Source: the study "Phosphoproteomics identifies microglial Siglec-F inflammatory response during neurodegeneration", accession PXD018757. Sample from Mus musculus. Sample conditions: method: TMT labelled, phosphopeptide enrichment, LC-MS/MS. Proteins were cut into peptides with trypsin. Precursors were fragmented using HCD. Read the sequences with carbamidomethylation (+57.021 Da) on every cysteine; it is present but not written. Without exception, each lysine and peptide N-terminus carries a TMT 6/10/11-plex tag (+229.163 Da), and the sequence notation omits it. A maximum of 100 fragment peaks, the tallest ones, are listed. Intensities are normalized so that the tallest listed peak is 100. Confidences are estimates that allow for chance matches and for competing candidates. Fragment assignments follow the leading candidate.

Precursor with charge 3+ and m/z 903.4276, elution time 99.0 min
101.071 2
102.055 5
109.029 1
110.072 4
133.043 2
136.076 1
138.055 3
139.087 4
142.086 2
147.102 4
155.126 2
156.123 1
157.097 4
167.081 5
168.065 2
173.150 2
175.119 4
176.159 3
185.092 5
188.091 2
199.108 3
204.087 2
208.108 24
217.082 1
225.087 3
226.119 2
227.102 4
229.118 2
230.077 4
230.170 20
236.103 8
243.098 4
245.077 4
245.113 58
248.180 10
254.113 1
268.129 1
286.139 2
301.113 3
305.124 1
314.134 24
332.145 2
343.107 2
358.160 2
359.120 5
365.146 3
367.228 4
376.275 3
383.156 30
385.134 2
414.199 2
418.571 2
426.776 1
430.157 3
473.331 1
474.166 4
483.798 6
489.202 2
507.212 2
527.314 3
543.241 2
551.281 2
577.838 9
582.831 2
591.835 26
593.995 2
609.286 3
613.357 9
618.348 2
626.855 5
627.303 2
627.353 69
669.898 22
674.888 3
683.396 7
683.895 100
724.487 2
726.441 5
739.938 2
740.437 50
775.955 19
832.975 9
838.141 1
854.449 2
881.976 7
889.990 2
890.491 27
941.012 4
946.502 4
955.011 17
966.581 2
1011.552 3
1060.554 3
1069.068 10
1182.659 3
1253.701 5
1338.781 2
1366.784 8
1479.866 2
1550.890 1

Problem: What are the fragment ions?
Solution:
245.113: y2
367.228: b1
724.487: b2
426.776: b3^2
966.581: b4
483.798: b4^2
527.314: b5^2
1182.659: b6
591.835: b6^2
1253.701: b7
627.353: b7^2
1366.784: b8
683.895: b8^2
1479.866: b9
740.437: b9^2
1550.890: b10
775.955: b10^2
832.975: b11^2
890.491: b12^2
955.011: b13^2
1011.552: b14^2
1069.068: b15^2
227.102: y2-18
314.134: y3-98
474.166: y4-98
582.831: b6-18^2
618.348: b7-18^2
674.888: b8-18^2
881.976: b12-17^2
946.502: b13-17^2
1060.554: b15-17^2
1338.781: a8
217.082: internal-SE
229.118: internal-LD
230.077: internal-ND
245.077: internal-DE
301.113: internal-AND
358.160: internal-DEL
359.120: internal-NDE
414.199: internal-IAND
430.157: internal-ANDE
101.071: imm(Q)
102.055: imm(E)
110.072: imm(H)
133.043: imm(C(cam))
230.170: intact tag

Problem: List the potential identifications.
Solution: HKQNSEALIANDELDCS(+79.97)PE
Reliability: high

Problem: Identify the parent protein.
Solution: Solute carrier family 7 member 14 (Slc7a14, Q8BXR1), residues 753 to 771.